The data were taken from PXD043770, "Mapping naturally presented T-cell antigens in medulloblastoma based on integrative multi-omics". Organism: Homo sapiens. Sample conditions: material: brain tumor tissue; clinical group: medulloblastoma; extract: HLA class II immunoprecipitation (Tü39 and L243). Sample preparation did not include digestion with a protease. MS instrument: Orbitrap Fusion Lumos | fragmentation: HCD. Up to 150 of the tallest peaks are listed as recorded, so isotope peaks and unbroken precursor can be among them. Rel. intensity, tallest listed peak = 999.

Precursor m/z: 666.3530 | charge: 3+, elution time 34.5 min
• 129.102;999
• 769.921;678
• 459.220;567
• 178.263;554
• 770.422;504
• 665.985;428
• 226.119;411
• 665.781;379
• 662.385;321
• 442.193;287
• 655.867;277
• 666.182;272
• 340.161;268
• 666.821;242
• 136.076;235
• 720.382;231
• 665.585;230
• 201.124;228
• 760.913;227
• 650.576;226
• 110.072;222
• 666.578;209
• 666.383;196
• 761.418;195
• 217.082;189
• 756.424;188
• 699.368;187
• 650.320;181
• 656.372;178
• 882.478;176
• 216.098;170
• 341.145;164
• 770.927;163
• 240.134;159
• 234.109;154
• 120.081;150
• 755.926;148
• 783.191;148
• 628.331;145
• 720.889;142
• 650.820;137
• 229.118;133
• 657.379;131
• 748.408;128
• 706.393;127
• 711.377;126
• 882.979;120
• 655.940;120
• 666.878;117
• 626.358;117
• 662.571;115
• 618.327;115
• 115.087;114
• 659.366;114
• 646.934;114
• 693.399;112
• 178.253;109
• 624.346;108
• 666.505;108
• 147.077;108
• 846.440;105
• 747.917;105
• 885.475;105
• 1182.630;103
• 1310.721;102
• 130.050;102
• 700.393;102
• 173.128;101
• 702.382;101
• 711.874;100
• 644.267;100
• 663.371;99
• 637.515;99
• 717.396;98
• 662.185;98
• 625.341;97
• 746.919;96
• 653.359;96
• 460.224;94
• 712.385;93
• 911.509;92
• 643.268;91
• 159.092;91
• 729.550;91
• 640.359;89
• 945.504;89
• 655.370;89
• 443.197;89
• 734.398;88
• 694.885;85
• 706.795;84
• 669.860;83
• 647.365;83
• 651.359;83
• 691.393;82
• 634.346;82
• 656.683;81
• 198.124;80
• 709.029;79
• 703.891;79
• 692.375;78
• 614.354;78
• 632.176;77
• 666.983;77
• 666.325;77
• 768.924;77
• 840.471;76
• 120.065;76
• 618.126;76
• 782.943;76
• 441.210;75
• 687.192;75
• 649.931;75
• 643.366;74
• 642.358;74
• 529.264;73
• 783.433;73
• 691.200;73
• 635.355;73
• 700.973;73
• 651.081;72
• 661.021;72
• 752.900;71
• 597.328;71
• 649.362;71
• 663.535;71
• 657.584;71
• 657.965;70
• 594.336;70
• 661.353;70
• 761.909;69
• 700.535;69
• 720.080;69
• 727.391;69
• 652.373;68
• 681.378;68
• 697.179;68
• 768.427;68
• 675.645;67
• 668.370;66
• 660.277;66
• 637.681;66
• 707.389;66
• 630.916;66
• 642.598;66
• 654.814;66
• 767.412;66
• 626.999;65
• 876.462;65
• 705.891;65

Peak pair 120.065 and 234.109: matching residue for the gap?
The two peaks differ by 114.044; this matches asparagine (N), residue mass 114.043.

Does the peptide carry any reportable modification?
The answer is no.

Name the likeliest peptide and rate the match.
{"VEKGDVAFVKHQTVPQNT": "confident, 99%"}

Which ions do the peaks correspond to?
ion	m/z
imm(H)	110.072
y1	120.065
imm(F)	120.081
a2	201.124
y2-H2O	216.098
y2-NH3	217.082
b2	229.118
y2	234.109
int(PQN)	340.161
y4-H2O	441.210
y4-NH3	442.193
y4-NH3 isotope	443.197
y4	459.220
y4 isotope	460.224
b5	529.264
b6	628.331
b12++	669.860
b7	699.368
b13-H2O++	711.377
b13-H2O++ isotope	711.874
b13++	720.382
b13++ isotope	720.889
b14-H2O++	760.913
b14-H2O++ isotope	761.418
b14++	769.921
b14++ isotope	770.422
b14++ 2nd isotope	770.927
b8	846.440
y16-NH3++	876.462
b16++	882.478
b16++ isotope	882.979
b9	945.504

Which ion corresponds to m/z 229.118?
m/z 229.118 = b2; the first 2 residues (VE), charge 1+.

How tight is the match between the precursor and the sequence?
The calculated m/z equals 666.3532; accordingly, the error equals -0.3 ppm.

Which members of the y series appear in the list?
y1, y2 and y4.